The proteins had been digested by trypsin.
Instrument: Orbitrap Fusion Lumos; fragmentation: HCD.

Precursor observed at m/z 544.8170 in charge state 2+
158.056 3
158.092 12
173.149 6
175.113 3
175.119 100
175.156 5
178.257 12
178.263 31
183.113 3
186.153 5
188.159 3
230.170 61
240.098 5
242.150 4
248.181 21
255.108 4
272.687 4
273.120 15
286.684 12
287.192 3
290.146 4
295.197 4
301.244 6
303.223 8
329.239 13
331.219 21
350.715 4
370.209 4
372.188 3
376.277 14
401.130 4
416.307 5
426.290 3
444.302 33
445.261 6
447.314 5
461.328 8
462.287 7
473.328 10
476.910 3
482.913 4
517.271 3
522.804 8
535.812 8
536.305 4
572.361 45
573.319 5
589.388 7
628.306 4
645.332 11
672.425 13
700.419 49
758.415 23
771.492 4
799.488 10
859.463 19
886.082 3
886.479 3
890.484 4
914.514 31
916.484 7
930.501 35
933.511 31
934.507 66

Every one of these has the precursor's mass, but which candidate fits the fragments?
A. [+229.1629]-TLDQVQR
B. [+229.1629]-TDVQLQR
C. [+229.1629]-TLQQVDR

C. Count of matched b and y ions: 6 for A, 4 for B and 11 for C.

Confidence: near certain
Fragment annotation:
y1 175.12
y2 290.15
y4 517.27
y5 645.33
y6 758.42
b1 331.22
b2 444.30
b3 572.36
b4 700.42
b5 799.49
b6 914.51
y1-NH3 158.09
y2-NH3 273.12
y3-NH3 372.19
y5-NH3 628.31
b2-H2O 426.29
a1 303.22
a2 416.31
a4 672.43
a5 771.49
precursor-H2O^2+ 535.81
precursor-NH3^2+ 536.31
int(LQ) 242.15
int(LQQ) 370.21
cleaved tag 230.17